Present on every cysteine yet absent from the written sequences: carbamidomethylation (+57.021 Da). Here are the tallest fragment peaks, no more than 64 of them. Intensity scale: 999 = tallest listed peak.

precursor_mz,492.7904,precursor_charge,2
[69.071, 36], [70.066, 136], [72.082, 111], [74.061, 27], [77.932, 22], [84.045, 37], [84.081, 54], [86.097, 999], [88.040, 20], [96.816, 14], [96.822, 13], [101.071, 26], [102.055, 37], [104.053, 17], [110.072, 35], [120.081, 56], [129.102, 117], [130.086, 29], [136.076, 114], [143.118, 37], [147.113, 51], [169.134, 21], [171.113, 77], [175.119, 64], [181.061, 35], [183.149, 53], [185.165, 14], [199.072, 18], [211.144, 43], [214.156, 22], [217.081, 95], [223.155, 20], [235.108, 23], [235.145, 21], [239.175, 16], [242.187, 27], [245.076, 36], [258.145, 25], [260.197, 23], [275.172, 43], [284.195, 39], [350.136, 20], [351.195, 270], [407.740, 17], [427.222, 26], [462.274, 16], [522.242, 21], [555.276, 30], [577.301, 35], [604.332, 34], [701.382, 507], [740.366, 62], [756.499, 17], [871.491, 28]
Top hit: LGIPLSEQK - 99%
PTMs: none
Explained intensity: 75%
Precursor neutral mass: 983.566 Da
Stretches of unproven order: L5-E7
Assigned peaks:
mz,ion
70.07,Imm-P
84.05,Imm-E-H2O
84.08,Imm-K-NH3
86.10,Imm-L/I
101.07,Imm-Q
102.06,Imm-E
129.10,y1-H2O+
130.09,y1-NH3+
143.12,a2+
147.11,y1+
171.11,b2+
183.15,internal-IP-CO
199.07,internal-SE-H2O
211.14,internal-IP
217.08,internal-SE
258.15,y2-NH3+
275.17,y2+
284.20,b3+
351.20,y6++
407.74,y7++
427.22,internal-PLSE
555.28,internal-PLSEQ
604.33,y5+
701.38,y6+
871.49,y8+

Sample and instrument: Sample details: organism: Synechococcus; treatment: uninfected. The digest was prepared with trypsin. Fragmentation was carried out by HCD, with Q Exactive as the instrument.